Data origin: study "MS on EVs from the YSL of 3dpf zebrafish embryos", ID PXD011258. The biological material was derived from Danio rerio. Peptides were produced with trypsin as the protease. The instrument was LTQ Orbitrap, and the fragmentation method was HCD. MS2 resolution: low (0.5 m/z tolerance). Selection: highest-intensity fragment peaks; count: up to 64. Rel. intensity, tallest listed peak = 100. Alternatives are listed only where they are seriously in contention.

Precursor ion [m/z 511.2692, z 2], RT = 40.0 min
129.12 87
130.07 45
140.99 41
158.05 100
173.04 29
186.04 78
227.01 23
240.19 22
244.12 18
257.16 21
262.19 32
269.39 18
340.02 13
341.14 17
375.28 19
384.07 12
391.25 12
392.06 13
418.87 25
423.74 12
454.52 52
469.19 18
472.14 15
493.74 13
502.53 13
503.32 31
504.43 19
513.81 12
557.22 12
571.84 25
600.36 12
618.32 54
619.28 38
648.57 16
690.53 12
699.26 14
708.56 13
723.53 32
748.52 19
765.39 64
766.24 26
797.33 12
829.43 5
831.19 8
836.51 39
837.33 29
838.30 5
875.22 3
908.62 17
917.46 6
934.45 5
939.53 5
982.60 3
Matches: {"NAAFDKLDK": "firm"}
Calculated mass: 1020.5240 Da; Error: -0.2 ppm; Matched intensity: 54%; Cleavages seen: 7 of 8; Organism: Danio rerio; Observed mass: 1020.524 Da; Order taken from the database: D8-K9
Peak assignments:
158.05	a2
129.12	y1-H2O
186.04	b2
765.39	y6
618.32	y5
454.52	y8^2
836.51	y7
262.19	y2
503.32	y4
766.24	y6 M+1
418.87	y7^2
240.19	b3-NH3
257.16	b3
375.28	y3
244.12	y2-H2O
502.53	parent-H2O^2
600.36	y5-H2O